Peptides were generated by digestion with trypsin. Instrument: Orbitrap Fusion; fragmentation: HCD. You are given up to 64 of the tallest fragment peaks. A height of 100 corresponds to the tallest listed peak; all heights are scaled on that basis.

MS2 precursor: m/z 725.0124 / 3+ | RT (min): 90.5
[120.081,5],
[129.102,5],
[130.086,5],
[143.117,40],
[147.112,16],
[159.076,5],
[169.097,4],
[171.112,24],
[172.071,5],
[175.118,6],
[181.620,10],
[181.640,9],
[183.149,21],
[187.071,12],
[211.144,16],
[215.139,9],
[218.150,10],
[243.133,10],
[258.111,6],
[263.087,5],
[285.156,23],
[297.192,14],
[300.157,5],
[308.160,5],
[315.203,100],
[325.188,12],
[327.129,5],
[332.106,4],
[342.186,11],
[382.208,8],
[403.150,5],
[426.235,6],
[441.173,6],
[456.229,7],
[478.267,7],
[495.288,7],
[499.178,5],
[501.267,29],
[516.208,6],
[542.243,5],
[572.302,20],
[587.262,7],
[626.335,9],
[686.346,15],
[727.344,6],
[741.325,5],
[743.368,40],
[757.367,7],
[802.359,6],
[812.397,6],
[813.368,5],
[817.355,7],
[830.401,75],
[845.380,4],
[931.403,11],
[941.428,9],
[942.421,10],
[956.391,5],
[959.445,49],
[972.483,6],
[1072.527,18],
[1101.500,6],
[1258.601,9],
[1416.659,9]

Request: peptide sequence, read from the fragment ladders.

Precursor record: m/z 725.0124 | charge 3+ | neutral mass 2172.015 Da.

y series from the C-terminal end, starting value H2O + H+ (19.018):
y1 147.112: +128.094 = K
y2 218.150: +71.038 = A
y3 315.203: +97.053 = P
y? 501.267: +186.064 = a mass that would fit W, or A + D, or E + G
y? 572.302: +71.035 = A
y? 686.346: +114.044 = N
y? 743.368: +57.022 = G
y? 830.401: +87.033 = S
y? 959.445: +129.044 = E
y? 1072.527: +113.082 = L/I
y? 1258.601: +186.074 = a mass that would fit W, or A + D, or E + G
y? 1416.659: +158.058 = a mass that would fit A + S, or G + T
MH+ - last y ion: 756.36 = residues left unassigned

b ions: N-terminus first, starting mass one proton (1.007):
b2 171.112: +170.105 = a mass that would fit A + V, or G + L/I
b3 285.156: +114.044 = N
b4 382.208: +97.052 = P
b5 495.288: +113.080 = L/I
b6 626.335: +131.047 = M
b7 757.367: +131.032 = M
b? 1101.500: +344.133 = residues left unassigned

The steps fix {170.105}NPLMM{158.058}{186.074}LESGNA{186.064}PAK, where a mass stands for residues that they leave open. Each L may be isoleucine.

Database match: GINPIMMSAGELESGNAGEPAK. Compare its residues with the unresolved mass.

GI accounts for the 170.105 gap (calc. 170.106).
SA accounts for the 158.058 gap (calc. 158.069).
GE accounts for the 186.074 gap (calc. 186.064).
GE accounts for the 186.064 gap (calc. 186.064).
Its calculated mass is 2172.019 Da, and the precursor gives 2172.015.

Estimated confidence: 0.99
Marked peaks:
- y1, 147.112
- y2, 218.150
- y3, 315.203
- y5, 501.267
- y6, 572.302
- y7, 686.346
- y8, 743.368
- y9, 830.401
- y10, 959.445
- y11, 1072.527
- y13, 1258.601
- y15, 1416.659
- b2, 171.112
- b3, 285.156
- b4, 382.208
- b5, 495.288
- b6, 626.335
- b7, 757.367
- b11, 1101.500
- y1-H2O, 129.102
- y1-NH3, 130.086
- y3-H2O, 297.192
- y4-H2O, 426.235
- y9-H2O, 812.397
- y9-NH3, 813.368
- y10-H2O, 941.428
- y10-NH3, 942.421
- b5-NH3, 478.267
- a2, 143.117
- internal SA, 159.076
- internal PA, 169.097
- internal GN, 172.071
- internal PI-CO, 183.149
- internal GE, 187.071
- internal PI, 211.144
- internal EL-CO, 215.139
- internal EL, 243.133
- internal AGE, 258.111
- internal MM, 263.087
- internal GEL, 300.157
- internal INP, 325.188
- internal PIM, 342.186
- internal NPIM, 456.229